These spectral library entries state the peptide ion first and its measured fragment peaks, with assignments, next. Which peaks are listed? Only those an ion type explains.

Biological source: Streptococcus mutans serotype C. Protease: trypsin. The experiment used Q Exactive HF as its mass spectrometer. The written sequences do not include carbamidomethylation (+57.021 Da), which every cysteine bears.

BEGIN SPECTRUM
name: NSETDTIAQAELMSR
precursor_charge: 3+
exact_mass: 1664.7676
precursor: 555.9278
706.354	999 y_6
635.315	696 y_5
506.274	674 y_4
905.451	623 y_8
834.404	430 y_7
175.118	416 y_1
393.191	360 y_3
262.151	339 y_2
817.383	241 y_7-NH3
630.232	204 b_6-H2O
648.244	118 b_6
202.081	110 b_2
245.126	81 y_2-NH3
743.313	80 b_7-H2O
158.092	70 y_1-NH3
174.088	67 a_2
END SPECTRUM
Posterior probability: 0.99

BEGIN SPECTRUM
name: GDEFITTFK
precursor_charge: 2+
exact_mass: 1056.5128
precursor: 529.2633
496.275	999 y_4
173.055	927 b_2
120.081	903 Imm-F
86.097	839 Imm-L/I
609.358	668 y_5
102.055	634 Imm-E
129.102	592 y_1-H2O
294.181	582 y_2
756.429	495 y_6
145.061	460 a_2
84.081	449 Imm-K-NH3
395.228	446 y_3
147.112	417 y_1
302.098	341 b_3
84.045	304 Imm-E-H2O
249.122	165 internal TF
231.113	147 internal TF-H2O
885.467	100 y_7
130.086	92 y_1-NH3
277.118	80 internal EF
276.170	77 y_2-H2O
245.077	72 internal DE
284.087	69 b_3-H2O
155.045	48 b_2-H2O
74.061	48 Imm-T
END SPECTRUM
Posterior probability: 0.99

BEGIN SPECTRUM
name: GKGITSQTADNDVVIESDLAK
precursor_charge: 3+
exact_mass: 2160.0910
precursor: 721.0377
874.488	999 y_8
775.419	991 y_7
662.335	463 y_6
1188.548	333 b_12
533.295	326 y_5
201.124	213 y_2-NH3
331.235	171 y_3
230.078	145 internal DN
218.149	88 y_2
973.554	84 y_9
773.410	83 b_8
356.229	82 b_4
345.101	80 internal DND
186.123	72 b_2
332.110	67 internal ESD
959.476	64 b_10
594.783	61 b_12 2+
1287.622	61 b_13
672.366	57 b_7
1270.576	56 b_13-NH3
844.456	52 b_9
446.262	46 y_4
328.234	44 a_4
216.098	44 internal SQ
317.147	44 internal TSQ
END SPECTRUM
Posterior probability: 0.99